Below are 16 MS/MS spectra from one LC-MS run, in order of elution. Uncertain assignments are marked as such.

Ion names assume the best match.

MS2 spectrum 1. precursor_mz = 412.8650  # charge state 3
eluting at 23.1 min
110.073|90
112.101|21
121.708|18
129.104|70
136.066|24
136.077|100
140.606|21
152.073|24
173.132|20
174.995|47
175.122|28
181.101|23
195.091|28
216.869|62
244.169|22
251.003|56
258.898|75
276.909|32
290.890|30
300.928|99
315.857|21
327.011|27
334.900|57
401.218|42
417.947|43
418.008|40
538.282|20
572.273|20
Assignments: -
Ranked matches: none found
Measured neutral mass: 1235.573 Da

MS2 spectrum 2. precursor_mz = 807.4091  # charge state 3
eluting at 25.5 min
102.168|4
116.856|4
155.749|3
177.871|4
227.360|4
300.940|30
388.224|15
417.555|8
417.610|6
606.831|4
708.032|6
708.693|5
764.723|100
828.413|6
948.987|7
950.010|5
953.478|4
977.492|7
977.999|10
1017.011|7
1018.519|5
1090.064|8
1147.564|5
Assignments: -
Ranked matches: not identified
Measured neutral mass: 2419.205 Da

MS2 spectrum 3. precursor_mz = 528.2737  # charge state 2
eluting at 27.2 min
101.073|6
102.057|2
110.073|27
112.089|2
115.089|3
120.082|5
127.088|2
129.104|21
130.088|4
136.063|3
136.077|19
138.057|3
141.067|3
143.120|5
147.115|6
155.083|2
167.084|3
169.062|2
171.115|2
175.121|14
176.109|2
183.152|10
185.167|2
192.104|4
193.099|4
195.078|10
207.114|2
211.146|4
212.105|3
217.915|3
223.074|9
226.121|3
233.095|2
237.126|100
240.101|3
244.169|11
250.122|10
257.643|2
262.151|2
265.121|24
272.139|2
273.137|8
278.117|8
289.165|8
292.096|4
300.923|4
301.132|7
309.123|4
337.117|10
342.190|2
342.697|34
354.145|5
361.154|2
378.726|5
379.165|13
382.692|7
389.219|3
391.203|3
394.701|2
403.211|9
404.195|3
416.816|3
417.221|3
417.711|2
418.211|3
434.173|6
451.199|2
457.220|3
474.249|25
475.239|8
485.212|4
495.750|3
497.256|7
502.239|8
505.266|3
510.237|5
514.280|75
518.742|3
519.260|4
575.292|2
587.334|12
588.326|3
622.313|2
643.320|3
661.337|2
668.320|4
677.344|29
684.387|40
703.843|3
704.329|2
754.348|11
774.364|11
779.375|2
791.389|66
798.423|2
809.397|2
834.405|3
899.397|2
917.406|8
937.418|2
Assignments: -
Ranked matches: no confident match
Measured neutral mass: 1054.533 Da

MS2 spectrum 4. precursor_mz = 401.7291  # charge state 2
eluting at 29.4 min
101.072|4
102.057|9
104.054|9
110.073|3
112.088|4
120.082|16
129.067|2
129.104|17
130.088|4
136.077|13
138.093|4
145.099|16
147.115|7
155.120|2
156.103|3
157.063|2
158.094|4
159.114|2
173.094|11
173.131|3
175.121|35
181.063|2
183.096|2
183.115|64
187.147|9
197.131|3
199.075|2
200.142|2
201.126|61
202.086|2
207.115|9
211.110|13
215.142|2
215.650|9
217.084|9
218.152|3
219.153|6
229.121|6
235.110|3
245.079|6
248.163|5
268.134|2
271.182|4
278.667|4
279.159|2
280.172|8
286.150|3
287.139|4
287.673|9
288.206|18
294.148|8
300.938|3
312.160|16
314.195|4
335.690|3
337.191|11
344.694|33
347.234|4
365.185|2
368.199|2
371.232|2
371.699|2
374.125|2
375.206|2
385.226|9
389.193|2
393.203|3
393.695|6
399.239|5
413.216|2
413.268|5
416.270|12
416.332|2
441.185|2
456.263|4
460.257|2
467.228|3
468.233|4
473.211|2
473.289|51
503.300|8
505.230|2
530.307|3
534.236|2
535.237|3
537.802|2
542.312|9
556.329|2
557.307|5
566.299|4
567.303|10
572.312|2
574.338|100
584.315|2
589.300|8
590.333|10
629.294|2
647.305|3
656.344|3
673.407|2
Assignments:
* 175.121 = y(1)
* 288.206 = y(2)
* 473.289 = y(4)
* 574.338 = y(5)
* 287.673 = y(5)^2+
* 673.407 = y(6)
* 229.121 = b(2)
* 158.094 = y(1)-NH3
* 271.182 = y(2)-NH3
* 385.226 = y(3)-NH3
* 456.263 = y(4)-NH3
* 556.329 = y(5)-H2O
* 557.307 = y(5)-NH3
* 278.667 = y(5)-H2O^2+
* 279.159 = y(5)-NH3^2+
* 211.110 = b(2)-H2O
* 312.160 = b(3)-H2O
* 102.057 = a(1)
* 201.126 = a(2)
* 145.099 = internal TA-CO
* 173.094 = internal TA
* 287.139 = internal TAN
* 112.088 = imm. R-NH3
Ranked matches:
#1 EVTANLR (prob. 0.85)
#2 other (prob. 0.15)
Bond coverage: 5 of 6
Measured neutral mass: 801.444 Da
Order taken from the database: A4-N5

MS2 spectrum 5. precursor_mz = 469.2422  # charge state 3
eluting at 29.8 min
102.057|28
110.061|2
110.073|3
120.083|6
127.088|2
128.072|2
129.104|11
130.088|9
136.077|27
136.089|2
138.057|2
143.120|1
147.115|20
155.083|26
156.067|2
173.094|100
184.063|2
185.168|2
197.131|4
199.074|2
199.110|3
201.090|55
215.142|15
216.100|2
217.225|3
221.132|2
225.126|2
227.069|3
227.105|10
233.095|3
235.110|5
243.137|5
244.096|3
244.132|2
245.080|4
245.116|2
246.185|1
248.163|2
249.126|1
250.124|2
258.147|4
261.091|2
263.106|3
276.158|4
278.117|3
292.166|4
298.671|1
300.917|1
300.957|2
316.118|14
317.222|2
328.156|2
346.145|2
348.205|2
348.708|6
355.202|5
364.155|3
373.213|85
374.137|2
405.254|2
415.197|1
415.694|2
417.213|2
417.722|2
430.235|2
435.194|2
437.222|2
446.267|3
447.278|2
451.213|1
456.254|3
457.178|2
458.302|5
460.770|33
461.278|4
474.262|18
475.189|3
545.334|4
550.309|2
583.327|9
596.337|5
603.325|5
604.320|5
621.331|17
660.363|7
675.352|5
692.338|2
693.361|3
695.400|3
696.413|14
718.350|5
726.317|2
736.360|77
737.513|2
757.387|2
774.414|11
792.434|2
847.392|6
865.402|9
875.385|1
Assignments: -
Ranked matches: no reliable match
Measured neutral mass: 1404.705 Da

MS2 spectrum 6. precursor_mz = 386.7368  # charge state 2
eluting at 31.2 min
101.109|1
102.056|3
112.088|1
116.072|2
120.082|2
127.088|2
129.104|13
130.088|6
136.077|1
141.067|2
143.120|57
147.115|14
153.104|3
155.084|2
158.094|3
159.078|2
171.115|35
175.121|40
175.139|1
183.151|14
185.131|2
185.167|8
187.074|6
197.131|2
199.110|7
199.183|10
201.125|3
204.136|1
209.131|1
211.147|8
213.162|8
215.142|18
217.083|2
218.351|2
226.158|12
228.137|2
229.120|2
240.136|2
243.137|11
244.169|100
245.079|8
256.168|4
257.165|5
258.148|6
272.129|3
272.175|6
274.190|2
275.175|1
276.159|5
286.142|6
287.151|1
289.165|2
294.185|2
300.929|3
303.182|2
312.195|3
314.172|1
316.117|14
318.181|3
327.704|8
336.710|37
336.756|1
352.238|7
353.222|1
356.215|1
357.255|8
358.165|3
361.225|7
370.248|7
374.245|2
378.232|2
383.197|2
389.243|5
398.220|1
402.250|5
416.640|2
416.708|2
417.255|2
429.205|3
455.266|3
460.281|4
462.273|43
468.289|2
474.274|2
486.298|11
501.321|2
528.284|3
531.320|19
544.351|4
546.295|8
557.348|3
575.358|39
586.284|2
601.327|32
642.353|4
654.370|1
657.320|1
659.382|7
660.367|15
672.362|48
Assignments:
* 147.115 = y(1)
* 275.175 = y(2)
* 374.245 = y(3)
* 244.169 = y(4)^2+
* 544.351 = y(5)
* 659.382 = y(6)
* 229.120 = b(2)
* 286.142 = b(3)
* 129.104 = y(1)-H2O
* 130.088 = y(1)-NH3
* 257.165 = y(2)-H2O
* 642.353 = y(6)-NH3
* 201.125 = a(2)
* 258.148 = a(3)
* 101.109 = imm. K
Ranked matches:
#1 LDGIVQK (prob. 0.90)
Bond coverage: 6 of 6
From protein: LacI family DNA-binding transcriptional regulator (C122C_0335, A0A9Q3XTS6)
Measured neutral mass: 771.459 Da
Order taken from the database: none
Probably co-isolated: TPLTSVR, charge 2, m/z 387.24; its peaks: y(1) 175.121, b(2) 199.110, y(2) 274.190, b(3) 312.195, y(3) 361.225, y(4) 462.273, y(5) 575.358

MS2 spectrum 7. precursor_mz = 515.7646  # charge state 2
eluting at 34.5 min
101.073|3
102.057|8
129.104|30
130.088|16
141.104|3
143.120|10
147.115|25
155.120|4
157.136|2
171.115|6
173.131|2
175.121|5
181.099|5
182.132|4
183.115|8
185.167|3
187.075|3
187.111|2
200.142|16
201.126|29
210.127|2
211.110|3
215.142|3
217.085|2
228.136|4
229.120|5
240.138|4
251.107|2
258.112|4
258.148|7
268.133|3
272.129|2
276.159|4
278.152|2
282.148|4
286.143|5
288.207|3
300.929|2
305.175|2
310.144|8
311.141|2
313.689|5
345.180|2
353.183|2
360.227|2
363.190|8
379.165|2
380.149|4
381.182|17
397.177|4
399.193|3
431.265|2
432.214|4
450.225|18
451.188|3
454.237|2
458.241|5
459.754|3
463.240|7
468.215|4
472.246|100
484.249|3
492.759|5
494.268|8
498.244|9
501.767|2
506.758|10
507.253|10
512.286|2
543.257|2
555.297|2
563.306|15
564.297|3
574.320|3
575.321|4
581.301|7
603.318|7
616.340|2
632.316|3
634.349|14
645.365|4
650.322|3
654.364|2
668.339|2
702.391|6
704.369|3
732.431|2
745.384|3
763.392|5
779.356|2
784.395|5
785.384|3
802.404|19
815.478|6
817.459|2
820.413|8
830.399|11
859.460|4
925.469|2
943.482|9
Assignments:
* 147.115 = y(1)
* 276.159 = y(2)
* 363.190 = y(3)
* 450.225 = y(4)
* 943.482 = y(9)
* 472.246 = y(9)^2+
* 381.182 = b(4)
* 494.268 = b(5)
* 581.301 = b(6)
* 668.339 = b(7)
* 129.104 = y(1)-H2O
* 130.088 = y(1)-NH3
* 258.148 = y(2)-H2O
* 345.180 = y(3)-H2O
* 432.214 = y(4)-H2O
* 632.316 = y(6)-H2O
* 925.469 = y(9)-H2O
* 463.240 = y(9)-H2O^2+
* 282.148 = b(6)-H2O^2+
* 650.322 = b(7)-H2O
* 506.758 = precursor-H2O^2+
* 507.253 = precursor-NH3^2+
* 102.057 = imm. E
Ranked matches:
#1 SGVHLSSSEK (prob. 0.60)
#2 other (prob. 0.40)
Measured neutral mass: 1029.515 Da

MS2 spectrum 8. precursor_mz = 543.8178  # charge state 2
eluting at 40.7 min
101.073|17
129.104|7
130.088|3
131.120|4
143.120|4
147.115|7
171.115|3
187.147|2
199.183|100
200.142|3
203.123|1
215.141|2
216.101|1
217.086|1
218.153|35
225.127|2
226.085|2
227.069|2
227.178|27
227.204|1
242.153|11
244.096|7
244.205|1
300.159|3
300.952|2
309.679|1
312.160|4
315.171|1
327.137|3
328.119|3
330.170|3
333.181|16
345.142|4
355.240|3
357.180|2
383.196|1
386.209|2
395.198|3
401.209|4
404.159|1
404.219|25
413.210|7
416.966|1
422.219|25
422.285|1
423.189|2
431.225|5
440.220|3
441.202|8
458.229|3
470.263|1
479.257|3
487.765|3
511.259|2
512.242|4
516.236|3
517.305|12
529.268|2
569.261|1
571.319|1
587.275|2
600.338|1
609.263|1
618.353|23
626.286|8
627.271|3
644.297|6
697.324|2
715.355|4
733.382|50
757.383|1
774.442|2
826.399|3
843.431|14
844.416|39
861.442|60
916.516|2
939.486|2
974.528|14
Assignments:
* 147.115 = y(1)
* 218.153 = y(2)
* 300.159 = b(3)
* 357.180 = b(4)
* 458.229 = b(5)
* 529.268 = b(6)
* 129.104 = y(1)-H2O
* 130.088 = y(1)-NH3
* 200.142 = y(2)-H2O
* 315.171 = y(3)-NH3
* 440.220 = b(5)-H2O
* 511.259 = b(6)-H2O
Ranked matches:
#1 LADGTALLNAK (prob. 0.85)
#2 other (prob. 0.15)
Bond coverage: 6 of 10
From protein: YhgE/Pip domain-containing protein (RAK27_01965, A0AAW9K0X0)
Measured neutral mass: 1085.621 Da
Order taken from the database: L1-D3, L7-N9
Probably co-isolated: LLQDTLADAK, charge 2, m/z 544.31; its peaks: b(2) 227.178, y(3) 333.181, b(3) 355.240, y(4) 404.219, b(4) 470.263, y(5) 517.305, b(5) 571.319, y(6) 618.353, y(7) 733.382, y(8) 861.442, y(9) 974.528

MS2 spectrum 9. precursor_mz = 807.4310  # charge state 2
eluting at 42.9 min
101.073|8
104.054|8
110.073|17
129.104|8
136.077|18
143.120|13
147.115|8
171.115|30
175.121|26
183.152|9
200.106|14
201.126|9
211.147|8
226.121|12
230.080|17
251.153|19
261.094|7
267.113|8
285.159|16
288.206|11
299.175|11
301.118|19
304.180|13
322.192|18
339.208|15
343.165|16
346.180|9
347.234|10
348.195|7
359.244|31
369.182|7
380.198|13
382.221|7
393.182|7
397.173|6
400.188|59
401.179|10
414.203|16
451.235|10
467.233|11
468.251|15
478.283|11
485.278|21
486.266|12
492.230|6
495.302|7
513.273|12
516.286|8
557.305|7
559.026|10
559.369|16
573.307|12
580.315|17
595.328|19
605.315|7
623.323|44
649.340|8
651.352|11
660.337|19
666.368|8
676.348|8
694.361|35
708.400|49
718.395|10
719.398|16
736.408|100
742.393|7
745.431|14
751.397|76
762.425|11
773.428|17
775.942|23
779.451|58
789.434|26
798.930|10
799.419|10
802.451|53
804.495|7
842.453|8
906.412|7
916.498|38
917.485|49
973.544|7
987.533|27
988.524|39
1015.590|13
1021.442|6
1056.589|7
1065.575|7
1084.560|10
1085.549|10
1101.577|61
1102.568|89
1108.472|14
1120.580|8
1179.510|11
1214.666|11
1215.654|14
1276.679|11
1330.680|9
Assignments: -
Ranked matches: no peptide assigned
Measured neutral mass: 1612.847 Da

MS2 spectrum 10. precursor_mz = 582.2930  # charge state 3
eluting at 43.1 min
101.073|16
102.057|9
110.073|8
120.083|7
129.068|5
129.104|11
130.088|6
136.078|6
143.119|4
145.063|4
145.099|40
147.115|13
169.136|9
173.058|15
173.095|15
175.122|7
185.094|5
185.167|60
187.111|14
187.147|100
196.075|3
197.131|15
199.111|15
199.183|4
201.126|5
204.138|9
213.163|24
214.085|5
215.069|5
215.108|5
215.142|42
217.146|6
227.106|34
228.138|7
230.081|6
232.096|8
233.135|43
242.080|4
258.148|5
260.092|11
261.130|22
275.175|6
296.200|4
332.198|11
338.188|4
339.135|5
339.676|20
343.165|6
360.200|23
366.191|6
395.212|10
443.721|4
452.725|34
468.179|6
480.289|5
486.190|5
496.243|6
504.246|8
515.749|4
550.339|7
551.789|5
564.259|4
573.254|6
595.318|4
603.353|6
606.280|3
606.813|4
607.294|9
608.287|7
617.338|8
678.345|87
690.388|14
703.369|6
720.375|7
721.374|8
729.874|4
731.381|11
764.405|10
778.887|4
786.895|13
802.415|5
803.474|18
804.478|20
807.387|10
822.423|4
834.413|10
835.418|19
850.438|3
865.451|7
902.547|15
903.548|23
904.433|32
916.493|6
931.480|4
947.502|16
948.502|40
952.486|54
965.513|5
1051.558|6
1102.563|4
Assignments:
* 147.115 = y(1)
* 480.289 = y(4)
* 595.318 = y(5)
* 965.513 = y(9)
* 1102.563 = y(10)
* 551.789 = y(10)^2+
* 729.874 = y(13)^2+
* 786.895 = y(14)^2+
* 822.423 = y(15)^2+
* 173.095 = b(2)
* 129.104 = y(1)-H2O
* 130.088 = y(1)-NH3
* 690.388 = y(6)-H2O
* 947.502 = y(9)-H2O
* 606.813 = y(11)-H2O^2+
* 145.099 = a(2)
* 101.073 = imm. Q
* 102.057 = imm. E
* 110.073 = imm. H
* 120.083 = imm. F
Ranked matches:
#1 TANDIQHEGAIDFSVK (prob. 0.75)
#2 other (prob. 0.25)
Measured neutral mass: 1743.857 Da

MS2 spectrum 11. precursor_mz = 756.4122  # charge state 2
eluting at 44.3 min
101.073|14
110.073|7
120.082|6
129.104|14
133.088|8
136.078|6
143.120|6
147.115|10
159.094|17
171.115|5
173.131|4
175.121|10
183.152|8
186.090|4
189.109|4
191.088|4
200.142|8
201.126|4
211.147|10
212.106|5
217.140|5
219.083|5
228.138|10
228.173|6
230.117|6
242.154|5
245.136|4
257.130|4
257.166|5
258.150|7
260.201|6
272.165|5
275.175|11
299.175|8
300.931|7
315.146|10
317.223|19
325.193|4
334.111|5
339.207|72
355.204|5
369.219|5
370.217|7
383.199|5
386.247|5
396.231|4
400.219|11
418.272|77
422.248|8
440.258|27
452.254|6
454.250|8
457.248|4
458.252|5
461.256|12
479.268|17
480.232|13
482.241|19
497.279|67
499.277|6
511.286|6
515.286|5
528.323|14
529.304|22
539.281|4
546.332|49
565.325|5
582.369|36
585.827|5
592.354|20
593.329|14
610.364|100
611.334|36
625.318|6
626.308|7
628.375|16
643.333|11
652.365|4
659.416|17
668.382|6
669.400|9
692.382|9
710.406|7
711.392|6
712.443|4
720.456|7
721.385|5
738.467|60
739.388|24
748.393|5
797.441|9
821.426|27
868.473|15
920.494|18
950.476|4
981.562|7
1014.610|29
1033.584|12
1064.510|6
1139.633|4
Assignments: -
Ranked matches: no reliable match
Measured neutral mass: 1510.810 Da

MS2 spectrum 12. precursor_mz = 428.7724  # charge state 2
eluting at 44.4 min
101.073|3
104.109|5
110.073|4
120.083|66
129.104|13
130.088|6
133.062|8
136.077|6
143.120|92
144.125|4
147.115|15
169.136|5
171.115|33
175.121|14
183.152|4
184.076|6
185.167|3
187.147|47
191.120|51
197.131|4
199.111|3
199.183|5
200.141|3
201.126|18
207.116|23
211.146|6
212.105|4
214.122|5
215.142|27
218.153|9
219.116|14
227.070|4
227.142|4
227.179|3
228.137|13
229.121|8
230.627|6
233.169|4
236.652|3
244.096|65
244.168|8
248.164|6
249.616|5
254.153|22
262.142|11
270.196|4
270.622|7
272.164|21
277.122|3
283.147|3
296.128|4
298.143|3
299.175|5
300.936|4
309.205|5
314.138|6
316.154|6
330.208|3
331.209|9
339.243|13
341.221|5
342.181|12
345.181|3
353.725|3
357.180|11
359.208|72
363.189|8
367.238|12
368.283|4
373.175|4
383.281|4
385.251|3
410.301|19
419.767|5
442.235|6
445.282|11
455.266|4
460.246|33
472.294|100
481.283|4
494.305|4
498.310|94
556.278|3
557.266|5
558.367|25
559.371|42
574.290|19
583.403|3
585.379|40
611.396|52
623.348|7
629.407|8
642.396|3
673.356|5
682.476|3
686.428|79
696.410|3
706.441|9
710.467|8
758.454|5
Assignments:
* 175.121 = y(1)
* 359.208 = y(3)
* 472.294 = y(4)
* 236.652 = y(4)^2+
* 585.379 = y(5)
* 686.428 = y(6)
* 171.115 = b(2)
* 272.164 = b(3)
* 385.251 = b(4)
* 342.181 = y(3)-NH3
* 455.266 = y(4)-NH3
* 228.137 = y(4)-NH3^2+
* 254.153 = b(3)-H2O
* 367.238 = b(4)-H2O
* 143.120 = a(2)
* 244.168 = a(3)
* 419.767 = precursor-H2O^2+
* 144.125 = a(2) iso1
Ranked matches:
#1 GITILPSR (prob. 0.70)
#2 other (prob. 0.30)
Measured neutral mass: 855.530 Da
Probably co-isolated: RLIDIVNPTDK, charge 3, m/z 428.59; its peaks: y(1) 147.115, y(2) 262.142, b(2) 270.196, y(3) 363.189, b(3) 383.281, y(4) 460.246, b(4) 498.310, y(5) 574.290, b(5) 611.396, y(6) 673.356, b(6) 710.467

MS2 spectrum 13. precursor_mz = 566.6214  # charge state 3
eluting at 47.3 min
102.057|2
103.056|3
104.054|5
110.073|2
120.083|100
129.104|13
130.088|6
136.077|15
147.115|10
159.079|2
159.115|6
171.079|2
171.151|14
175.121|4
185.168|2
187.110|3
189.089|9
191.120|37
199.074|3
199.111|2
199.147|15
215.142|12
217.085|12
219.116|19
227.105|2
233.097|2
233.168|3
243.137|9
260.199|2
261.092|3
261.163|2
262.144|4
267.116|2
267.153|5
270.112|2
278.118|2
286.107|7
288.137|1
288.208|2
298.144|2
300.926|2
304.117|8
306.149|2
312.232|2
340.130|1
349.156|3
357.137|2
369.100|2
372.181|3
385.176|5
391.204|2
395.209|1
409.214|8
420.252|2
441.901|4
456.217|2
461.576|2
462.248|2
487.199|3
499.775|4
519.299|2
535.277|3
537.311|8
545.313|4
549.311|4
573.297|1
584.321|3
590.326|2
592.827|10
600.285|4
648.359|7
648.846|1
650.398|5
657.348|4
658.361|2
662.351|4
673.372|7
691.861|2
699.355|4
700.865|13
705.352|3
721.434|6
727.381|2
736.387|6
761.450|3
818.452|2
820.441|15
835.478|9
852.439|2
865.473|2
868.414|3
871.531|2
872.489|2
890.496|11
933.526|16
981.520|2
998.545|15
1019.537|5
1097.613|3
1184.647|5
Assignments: -
Ranked matches: unassigned
Measured neutral mass: 1696.842 Da

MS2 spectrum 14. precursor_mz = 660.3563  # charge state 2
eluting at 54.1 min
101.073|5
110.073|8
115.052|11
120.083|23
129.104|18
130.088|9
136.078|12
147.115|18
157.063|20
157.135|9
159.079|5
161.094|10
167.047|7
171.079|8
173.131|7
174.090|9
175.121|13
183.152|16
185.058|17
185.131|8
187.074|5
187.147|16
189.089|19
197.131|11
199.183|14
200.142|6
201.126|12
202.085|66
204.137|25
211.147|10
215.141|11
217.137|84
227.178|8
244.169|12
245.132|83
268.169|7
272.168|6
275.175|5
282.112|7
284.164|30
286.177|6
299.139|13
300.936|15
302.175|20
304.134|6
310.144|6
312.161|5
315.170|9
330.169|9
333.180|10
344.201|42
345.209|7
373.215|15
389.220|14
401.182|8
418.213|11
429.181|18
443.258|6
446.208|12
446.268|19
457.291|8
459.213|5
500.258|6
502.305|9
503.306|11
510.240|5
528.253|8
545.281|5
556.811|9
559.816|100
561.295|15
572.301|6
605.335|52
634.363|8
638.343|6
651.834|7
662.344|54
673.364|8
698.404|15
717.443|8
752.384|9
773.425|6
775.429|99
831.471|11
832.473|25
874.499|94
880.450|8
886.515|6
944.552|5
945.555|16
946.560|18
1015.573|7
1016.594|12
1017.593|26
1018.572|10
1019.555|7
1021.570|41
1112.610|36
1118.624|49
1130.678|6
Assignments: -
Ranked matches: no reliable match
Measured neutral mass: 1318.698 Da

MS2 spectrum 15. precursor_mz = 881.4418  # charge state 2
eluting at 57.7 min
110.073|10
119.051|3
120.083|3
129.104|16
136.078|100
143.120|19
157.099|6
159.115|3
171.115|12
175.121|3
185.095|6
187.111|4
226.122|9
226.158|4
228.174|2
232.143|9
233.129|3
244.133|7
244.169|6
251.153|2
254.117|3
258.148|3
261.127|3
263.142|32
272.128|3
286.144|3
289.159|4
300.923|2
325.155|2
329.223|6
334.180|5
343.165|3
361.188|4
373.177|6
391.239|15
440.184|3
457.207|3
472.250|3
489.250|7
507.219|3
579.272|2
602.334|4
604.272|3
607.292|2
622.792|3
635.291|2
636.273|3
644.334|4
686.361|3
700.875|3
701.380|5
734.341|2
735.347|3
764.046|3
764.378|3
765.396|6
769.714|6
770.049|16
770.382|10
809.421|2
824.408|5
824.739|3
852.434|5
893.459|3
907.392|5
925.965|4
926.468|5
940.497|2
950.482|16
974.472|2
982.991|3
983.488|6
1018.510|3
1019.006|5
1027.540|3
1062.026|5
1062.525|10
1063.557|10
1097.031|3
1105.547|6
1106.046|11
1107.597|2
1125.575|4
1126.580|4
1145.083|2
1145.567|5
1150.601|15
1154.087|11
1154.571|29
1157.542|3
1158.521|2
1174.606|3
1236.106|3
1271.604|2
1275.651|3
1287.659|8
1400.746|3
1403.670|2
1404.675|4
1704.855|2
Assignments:
* 244.169 = y(2)
* 940.497 = y(8)
* 1027.540 = y(9)
* 1174.606 = y(10)
* 1275.651 = y(11)
* 171.115 = b(2)
* 735.347 = b(7)
* 129.104 = y(1)-H2O
* 226.158 = y(2)-H2O
* 143.120 = a(2)
* 120.083 = imm. F
Ranked matches:
#1 LGANMTFSGPENWLPK (prob. 0.65)
#2 other (prob. 0.35)
Measured neutral mass: 1760.869 Da

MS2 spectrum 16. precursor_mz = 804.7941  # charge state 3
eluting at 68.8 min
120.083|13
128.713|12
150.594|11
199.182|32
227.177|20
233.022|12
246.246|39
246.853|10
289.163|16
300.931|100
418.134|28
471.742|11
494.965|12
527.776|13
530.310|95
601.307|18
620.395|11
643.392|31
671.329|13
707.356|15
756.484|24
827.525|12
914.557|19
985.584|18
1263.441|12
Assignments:
* 289.163 = y(2)
* 530.310 = y(5)
* 643.392 = y(6)
* 756.484 = y(7)
* 827.525 = y(8)
* 914.557 = y(9)
* 985.584 = y(10)
* 227.177 = b(2)
* 199.182 = a(2)
Ranked matches:
#1 LIPTESTTQLTIEASALLGAINR (prob. 0.90)
Bond coverage: 8 of 22
Measured neutral mass: 2411.360 Da
Order taken from the database: P3-E13, G19-I21, N22-R23

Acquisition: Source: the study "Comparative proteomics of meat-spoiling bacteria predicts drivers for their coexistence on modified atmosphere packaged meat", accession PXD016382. Sample conditions: material: bacterial cells; medium: meat simulation medium; time: exponential growth phase. The digesting enzyme was trypsin. Instrument: Q Exactive HF-X (fragmentation by HCD).